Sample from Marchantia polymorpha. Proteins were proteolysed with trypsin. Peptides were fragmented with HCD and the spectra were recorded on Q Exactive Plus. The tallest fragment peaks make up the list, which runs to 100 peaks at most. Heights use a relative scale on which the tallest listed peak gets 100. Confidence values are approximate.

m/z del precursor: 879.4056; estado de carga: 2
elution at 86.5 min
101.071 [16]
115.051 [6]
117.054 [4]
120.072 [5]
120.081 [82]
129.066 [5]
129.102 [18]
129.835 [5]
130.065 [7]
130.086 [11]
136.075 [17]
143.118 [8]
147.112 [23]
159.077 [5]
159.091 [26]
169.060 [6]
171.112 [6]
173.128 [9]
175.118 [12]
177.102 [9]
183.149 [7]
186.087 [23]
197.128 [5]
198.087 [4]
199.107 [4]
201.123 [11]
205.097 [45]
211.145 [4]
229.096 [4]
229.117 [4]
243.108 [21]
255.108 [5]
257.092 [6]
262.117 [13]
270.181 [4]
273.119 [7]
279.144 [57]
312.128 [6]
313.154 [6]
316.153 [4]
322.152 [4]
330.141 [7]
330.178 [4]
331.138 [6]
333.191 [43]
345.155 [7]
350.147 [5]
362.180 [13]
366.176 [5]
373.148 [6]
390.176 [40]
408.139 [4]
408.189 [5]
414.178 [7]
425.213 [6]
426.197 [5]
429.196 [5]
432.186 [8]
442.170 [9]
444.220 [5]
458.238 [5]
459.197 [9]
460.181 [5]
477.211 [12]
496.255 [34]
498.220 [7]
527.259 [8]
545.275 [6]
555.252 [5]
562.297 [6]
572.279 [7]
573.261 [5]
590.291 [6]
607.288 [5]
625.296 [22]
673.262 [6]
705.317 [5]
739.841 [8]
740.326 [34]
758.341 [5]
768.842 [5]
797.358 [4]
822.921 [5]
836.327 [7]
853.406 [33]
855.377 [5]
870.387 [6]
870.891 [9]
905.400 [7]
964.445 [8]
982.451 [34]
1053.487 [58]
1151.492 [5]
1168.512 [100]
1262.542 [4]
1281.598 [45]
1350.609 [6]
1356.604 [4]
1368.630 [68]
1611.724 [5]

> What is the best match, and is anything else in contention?
FGGQSLDAELDEYWK (prob. 99%)

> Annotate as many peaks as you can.
101.07: imm Q
115.05: internal GG
120.08: imm F
129.10: y1-H2O+
130.09: y1-NH3+
136.08: imm Y
147.11: y1+
159.09: imm W
173.13: internal SL-CO
177.10: a2+
186.09: internal GQ
201.12: internal SL
205.10: b2+
229.12: internal LD
243.11: internal GGQ
255.11: internal GQS-H2O
262.12: b3+
273.12: internal GQS
322.15: internal YW-CO
330.14: internal GGQS
333.19: y2+
350.15: internal YW
362.18: a4+
373.15: b4-NH3+
390.18: b4+
408.14: internal DEY
429.20: internal LDAE
459.20: b5-H2O+
460.18: b5-NH3+
477.21: b5+
496.26: y3+
562.30: a6+
572.28: b6-H2O+
573.26: b6-NH3+
590.29: b6+
607.29: y4-H2O+
625.30: y4+
705.32: b7+
739.84: y12-H2O++
740.33: y5+
758.34: b8-H2O+
768.84: y13-NH3++
797.36: y14-NH3++
853.41: y6+
870.89: p-NH3++
905.40: b9+
964.45: y7-H2O+
982.45: y7+
1053.49: y8+
1151.49: y9-NH3+
1168.51: y9+
1262.54: b12+
1281.60: y10+
1350.61: y11-H2O+
1368.63: y11+

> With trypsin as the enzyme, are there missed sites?
None.

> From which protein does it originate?
Chromatin target of PRMT1 protein C-terminal domain-containing protein (AXG93_4577s1070, A0A176W7G7), residues 703 to 717; it is shared, with other genes numbering 1.

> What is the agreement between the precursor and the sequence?
Calculated m/z: 879.4045; error: +1.3 ppm.